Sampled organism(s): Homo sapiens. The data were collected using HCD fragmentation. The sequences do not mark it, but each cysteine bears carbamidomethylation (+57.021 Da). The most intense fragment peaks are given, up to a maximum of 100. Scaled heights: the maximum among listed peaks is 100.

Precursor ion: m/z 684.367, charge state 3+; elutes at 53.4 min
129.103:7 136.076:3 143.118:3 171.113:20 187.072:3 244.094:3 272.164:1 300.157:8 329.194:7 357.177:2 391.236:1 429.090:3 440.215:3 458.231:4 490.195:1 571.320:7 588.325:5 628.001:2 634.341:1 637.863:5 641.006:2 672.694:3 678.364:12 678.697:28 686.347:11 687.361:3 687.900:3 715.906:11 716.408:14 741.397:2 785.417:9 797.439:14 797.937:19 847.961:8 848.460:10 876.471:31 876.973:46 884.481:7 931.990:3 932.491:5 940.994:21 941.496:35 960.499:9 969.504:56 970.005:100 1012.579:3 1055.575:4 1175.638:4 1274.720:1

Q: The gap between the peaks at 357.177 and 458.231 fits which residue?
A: The peaks are 101.054 apart, matching threonine (T) with residue mass 101.048.

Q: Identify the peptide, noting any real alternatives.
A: IGEGTYGVVYKGRHKTTGQ (confidence 0.90)

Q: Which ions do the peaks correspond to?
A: 884.481 is y8; 1012.579 is y9; 1175.638 is y10; 588.325 is y10^2+; 1274.720 is y11; 637.863 is y11^2+; 715.906 is y13^2+; 797.439 is y14^2+; 847.961 is y15^2+; 876.471 is y16^2+; 940.994 is y17^2+; 969.504 is y18^2+; 171.113 is b2; 300.157 is b3; 357.177 is b4; 458.231 is b5; 187.072 is y2-17; 931.990 is y17-18^2+; 932.491 is y17-17^2+; 960.499 is y18-18^2+; 440.215 is b5-18; 143.118 is a2; 272.164 is a3; 678.364 is precursor-18^3+; 678.697 is precursor-17^3+; 244.094 is internal GEG; 391.236 is internal VYK; 136.076 is immonium Y; 716.408 is y13^2+ M+1; 797.937 is y14^2+ M+1; 848.460 is y15^2+ M+1; 876.973 is y16^2+ M+1; 941.496 is y17^2+ M+1; 970.005 is y18^2+ M+1

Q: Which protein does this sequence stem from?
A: Cyclin-dependent kinase 1 (CDK1, P06493), residues 10 to 28.

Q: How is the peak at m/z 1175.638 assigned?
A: Identity of m/z 1175.638: y10 - the last 10 residues (YKGRHKTTGQ), charge 1+.